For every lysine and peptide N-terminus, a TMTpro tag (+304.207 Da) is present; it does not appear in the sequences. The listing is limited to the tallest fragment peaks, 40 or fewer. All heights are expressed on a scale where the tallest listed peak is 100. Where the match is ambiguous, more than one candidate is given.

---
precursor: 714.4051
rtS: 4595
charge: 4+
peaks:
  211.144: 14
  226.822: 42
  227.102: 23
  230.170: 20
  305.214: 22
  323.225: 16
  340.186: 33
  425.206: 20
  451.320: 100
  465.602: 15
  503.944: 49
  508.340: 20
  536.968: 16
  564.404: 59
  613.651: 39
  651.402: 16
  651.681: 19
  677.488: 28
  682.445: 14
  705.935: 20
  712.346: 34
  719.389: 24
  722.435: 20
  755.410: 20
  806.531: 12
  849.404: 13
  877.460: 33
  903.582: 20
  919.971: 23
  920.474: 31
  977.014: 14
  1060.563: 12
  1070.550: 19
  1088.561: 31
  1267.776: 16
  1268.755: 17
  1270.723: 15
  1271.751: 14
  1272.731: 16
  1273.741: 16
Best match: EYDHIKDVN(deam)DLPELLK
Reliability: highly likely, 95%
Mods: deamidation on N9; Calculated mass: 2853.5946 Da; Error: -1.1 ppm; Explained intensity: 58%; Cleavages seen: 11 of 15
Assignments:
451.320  y1
564.404  y2
503.944  b7+++
613.651  b10+++
712.346  b3
340.186  int LPE
920.474  b10++ isotope
677.488  y3
227.102  int PE
919.971  b10++
305.214  intact tag
425.206  b4++
903.582  y5
755.410  b7++
536.968  b8+++
465.602  b6+++
211.144  int LP
849.404  b4
806.531  y4

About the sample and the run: Protease used: trypsin. Mass spectrometer used: Orbitrap Fusion Lumos.